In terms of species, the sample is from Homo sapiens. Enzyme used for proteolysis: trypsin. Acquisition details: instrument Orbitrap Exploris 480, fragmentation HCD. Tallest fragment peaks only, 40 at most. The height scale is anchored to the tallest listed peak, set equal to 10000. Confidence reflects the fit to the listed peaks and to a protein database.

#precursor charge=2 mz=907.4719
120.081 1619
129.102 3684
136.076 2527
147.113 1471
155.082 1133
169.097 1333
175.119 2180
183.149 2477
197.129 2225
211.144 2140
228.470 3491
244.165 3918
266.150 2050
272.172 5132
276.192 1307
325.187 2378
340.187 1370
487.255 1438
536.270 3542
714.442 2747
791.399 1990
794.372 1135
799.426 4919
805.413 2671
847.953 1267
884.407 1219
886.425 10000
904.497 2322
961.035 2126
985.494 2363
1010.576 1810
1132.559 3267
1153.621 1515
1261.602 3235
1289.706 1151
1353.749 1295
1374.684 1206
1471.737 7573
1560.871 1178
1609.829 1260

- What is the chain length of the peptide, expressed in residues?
  15 residues in total.

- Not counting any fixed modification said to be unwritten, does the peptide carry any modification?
  None to report.

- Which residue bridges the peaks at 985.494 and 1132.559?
  The separation is 147.065, consistent with phenylalanine (F) at residue mass 147.068.

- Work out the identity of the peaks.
  175.119 y1 +R; 886.425 y7; 985.494 y8 +V; 1132.559 y9 +F; 1261.602 y10 +E; 1374.684 y11 +I; 1471.737 y12 +P; 791.399 y13-H2O++; 197.129 b2-H2O; 325.187 b3-H2O; 340.187 internal PIE; 487.255 internal PIEF; 120.081 Imm-F

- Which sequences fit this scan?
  {"LTQPIEFVPEDEIQR": "99%"}